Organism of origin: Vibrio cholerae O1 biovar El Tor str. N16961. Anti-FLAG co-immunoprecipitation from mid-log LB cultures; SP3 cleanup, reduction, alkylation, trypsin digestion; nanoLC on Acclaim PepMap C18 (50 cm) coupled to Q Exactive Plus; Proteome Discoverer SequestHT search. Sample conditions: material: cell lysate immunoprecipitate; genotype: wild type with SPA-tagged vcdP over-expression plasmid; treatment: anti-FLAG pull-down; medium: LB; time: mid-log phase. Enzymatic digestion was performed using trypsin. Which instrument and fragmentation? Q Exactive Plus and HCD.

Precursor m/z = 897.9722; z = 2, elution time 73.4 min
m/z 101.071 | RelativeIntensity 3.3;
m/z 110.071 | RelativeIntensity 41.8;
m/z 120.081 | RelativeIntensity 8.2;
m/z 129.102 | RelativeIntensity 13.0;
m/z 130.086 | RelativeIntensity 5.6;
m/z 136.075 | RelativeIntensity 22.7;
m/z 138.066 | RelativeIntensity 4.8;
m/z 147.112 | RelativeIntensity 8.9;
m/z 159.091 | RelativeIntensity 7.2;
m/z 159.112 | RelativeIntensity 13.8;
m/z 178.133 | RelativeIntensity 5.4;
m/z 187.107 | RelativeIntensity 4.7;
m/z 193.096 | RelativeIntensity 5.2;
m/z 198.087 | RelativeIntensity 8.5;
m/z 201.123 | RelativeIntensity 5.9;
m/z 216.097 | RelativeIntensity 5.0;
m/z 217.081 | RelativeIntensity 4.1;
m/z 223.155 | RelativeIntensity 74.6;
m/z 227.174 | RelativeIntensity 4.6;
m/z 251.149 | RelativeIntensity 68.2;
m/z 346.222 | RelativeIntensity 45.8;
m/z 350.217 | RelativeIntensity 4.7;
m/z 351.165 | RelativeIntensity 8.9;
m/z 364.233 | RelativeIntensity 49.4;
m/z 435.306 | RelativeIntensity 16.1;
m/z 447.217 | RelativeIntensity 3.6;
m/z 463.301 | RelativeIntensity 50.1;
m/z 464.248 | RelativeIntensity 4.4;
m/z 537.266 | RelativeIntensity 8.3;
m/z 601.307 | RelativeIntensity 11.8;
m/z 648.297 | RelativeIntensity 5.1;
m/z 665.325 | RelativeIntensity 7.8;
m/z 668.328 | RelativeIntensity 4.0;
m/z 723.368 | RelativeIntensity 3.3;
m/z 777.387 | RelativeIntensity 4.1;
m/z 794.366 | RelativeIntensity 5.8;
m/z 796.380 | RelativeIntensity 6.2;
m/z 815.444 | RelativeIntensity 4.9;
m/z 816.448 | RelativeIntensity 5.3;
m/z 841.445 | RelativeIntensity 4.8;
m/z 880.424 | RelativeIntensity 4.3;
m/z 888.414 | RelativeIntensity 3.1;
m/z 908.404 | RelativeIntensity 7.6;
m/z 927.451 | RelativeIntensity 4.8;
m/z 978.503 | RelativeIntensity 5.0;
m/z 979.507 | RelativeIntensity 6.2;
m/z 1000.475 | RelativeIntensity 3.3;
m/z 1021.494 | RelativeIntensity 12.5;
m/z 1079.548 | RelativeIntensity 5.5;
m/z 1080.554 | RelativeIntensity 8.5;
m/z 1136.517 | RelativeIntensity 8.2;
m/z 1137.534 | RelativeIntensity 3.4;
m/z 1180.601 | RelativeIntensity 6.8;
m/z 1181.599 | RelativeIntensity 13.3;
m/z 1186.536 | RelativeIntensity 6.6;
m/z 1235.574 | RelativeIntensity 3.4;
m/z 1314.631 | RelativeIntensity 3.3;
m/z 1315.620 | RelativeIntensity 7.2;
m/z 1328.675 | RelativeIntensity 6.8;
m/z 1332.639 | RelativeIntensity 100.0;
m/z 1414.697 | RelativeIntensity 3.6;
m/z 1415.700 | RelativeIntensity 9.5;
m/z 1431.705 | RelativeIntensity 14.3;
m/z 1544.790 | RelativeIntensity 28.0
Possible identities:
#1 HILVPVDLNEQGFADK, probability 0.99
PTMs: none; Chemical formula: C81H127N21O25; Calculated monoisotopic mass: 1793.9312 Da; Precursor mass error: -0.8 ppm; Intensity explained: 71%; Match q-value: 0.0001; Protein match: Universal stress protein (VC_0428, Q9KUT7); Protein positions: 4-19; Measured neutral mass: 1793.930 Da; Residues the ladder does not order: H1-I2, P5-V6, G12-D15
Fragment matches:
- 101.071: Q immonium
- 110.071: H immonium
- 120.081: F immonium
- 129.102: y1-H2O+
- 130.086: y1-NH3+
- 147.112: y1+
- 223.155: a2+
- 227.174: int(IL)
- 251.149: b2+
- 346.222: b3-H2O+
- 364.233: b3+
- 435.306: a4+
- 463.301: b4+
- 537.266: y5+
- 648.297: y6-NH3+
- 665.325: y6+
- 723.368: b13-NH3++
- 794.366: y7+
- 908.404: y8+
- 1021.494: y9+
- 1136.517: y10+
- 1314.631: y12-H2O+
- 1315.620: y12-NH3+
- 1332.639: y12+
- 1431.705: y13+
- 1544.790: y14+